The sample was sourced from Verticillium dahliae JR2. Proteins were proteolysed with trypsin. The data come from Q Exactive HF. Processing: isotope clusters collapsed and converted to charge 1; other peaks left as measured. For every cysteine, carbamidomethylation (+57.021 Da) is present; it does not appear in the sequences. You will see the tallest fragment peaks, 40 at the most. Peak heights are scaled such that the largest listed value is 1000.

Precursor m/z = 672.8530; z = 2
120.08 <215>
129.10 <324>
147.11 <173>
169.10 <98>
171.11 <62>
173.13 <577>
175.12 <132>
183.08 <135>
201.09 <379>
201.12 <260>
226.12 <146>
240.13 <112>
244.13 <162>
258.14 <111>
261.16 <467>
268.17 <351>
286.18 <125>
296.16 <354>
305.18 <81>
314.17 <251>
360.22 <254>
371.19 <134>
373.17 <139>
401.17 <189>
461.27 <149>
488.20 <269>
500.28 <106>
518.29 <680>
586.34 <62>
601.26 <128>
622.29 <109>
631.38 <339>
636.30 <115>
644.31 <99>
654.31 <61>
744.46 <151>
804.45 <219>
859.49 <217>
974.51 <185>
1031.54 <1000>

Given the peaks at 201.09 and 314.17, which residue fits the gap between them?
Gap 113.08: leucine or isoleucine (L/I), residue mass 113.08.

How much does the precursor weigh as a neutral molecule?
It comes to 1343.691 Da, via (m/z − 1.00728) × 2.

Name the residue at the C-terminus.
Lysine, written K.

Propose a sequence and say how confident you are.
1. (ac)-ASLGDDLLGTVNK | almost certain

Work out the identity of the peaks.
  129.10 y1-H2O
  147.11 y1
  171.11 int LG
  173.13 int SL-CO
  183.08 b2-H2O
  201.09 b2
  201.12 int SL
  240.13 int SLG-H2O
  244.13 y2-NH3
  258.14 int SLG
  261.16 y2
  286.18 a3
  296.16 b3-H2O
  314.17 b3
  360.22 y3
  371.19 b4
  373.17 int SLGD
  401.17 int LGDD
  461.27 y4
  500.28 y5-H2O
  518.29 y5
  631.38 y6
  744.46 y7
  859.49 y8
  974.51 y9
  1031.54 y10

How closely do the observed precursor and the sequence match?
The m/z calculates to 672.8539, so the error is -1.3 ppm.

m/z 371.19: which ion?
The peak at m/z 371.19 comes from b4, that is, the first 4 residues (ASLG), charge 1+.

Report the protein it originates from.
dynamin GTPase (BJF96_g7557, A0A2J8EZ90), residues 2 to 14 (shared; other genes: 1).